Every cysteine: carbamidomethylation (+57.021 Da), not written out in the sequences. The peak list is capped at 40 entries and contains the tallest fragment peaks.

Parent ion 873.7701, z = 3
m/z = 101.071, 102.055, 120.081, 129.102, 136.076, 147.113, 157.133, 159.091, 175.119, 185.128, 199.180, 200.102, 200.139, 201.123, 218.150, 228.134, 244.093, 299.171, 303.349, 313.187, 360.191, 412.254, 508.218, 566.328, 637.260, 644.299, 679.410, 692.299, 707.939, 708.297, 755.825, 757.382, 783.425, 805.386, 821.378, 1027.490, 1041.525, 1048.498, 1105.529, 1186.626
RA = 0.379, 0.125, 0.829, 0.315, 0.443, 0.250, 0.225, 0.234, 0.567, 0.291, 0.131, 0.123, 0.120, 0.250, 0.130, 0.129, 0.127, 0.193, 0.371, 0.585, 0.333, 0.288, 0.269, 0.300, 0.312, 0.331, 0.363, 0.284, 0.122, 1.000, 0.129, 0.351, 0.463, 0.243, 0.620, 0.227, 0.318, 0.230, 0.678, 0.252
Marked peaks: y(1) +R = 175.119, y(4) +AM[+15.9949]D = 508.218, y(5) +E = 637.260, y(6) +A = 708.297, y(7) +I = 821.378, y(9) +NL = 1048.498, y(10) +G = 1105.529, b(2) +IA = 185.128, b(3) +Q = 313.187, b(4) +V = 412.254, y(6)-CH4SO = 644.299, y(7)-CH4SO = 757.382, y(10)-CH4SO = 1041.525, b(6)-H2O = 566.328, b(7)-H2O = 679.410, a(2) = 157.133, internal-AQ = 200.102, internal-QV-CO = 200.139, internal-IS = 201.123, internal-QV = 228.134, internal-AQV = 299.171, Q immonium = 101.071, E immonium = 102.055
Match: IAQVATISANSDETIGNLIAEAM[+15.9949]DR, strong, 90%
Formula: C108H183N31O42S
Monoisotopic mass: 2618.2858 Da
Bond coverage: 10 of 24
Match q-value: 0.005
Observed mass: 2618.288 Da
Cleavage: one end was not made by the enzyme

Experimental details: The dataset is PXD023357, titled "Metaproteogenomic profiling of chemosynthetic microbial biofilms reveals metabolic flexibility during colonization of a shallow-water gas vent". Conditions of this sample: organism: microbial mat metagenome (Epsilon- and Gammaproteobacteria); material: filamentous microbial biofilm; setting: shallow-water marine gas vent, about 3 m depth; extract: total protein, Laemmli buffer and urea, in-gel trypsin digest; method: label-free nanoLC-MS/MS, C18, Q Exactive HF, data-dependent acquisition. The digesting enzyme was trypsin.